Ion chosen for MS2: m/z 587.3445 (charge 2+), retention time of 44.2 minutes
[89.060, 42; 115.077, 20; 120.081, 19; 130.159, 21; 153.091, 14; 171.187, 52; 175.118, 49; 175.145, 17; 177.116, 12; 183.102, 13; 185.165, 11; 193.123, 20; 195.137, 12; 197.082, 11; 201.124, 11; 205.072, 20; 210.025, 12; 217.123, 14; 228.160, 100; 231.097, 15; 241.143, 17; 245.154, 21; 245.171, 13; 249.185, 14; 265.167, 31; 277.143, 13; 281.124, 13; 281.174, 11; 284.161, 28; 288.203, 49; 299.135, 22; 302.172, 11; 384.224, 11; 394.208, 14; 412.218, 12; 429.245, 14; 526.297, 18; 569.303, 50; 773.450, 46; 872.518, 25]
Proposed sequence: TSLVSILGDIR
Confidence: 0.90
Modifications: none; Formula: C51H92N14O17; Share of listed intensity explained: 23%; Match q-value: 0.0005; Protein: Protein kinase domain-containing protein (LOC112286179, A0A7I4BU04); Protein positions: 319-329
Peak annotations:
175.118  y1+
288.203  y2+
773.450  y7+
872.518  y8+
302.172  b3+
284.161  b3-H2O+

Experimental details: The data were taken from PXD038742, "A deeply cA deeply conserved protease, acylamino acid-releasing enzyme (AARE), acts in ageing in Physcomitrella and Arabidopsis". The study examines the role of acylamino acid-releasing enzymes (AARE), proteases acting on oxidized proteins, in plant ageing in the moss Physcomitrella and in Arabidopsis. Proteomics here covers immunoprecipitations of Citrine-tagged PpAARE isoforms from Physcomitrella protonema to identify the tagged protein and its interaction partners, including other AARE isoforms. Recorded for this sample: organism: Physcomitrella patens. Protease: trypsin. Mass spectrometer used: Q Exactive.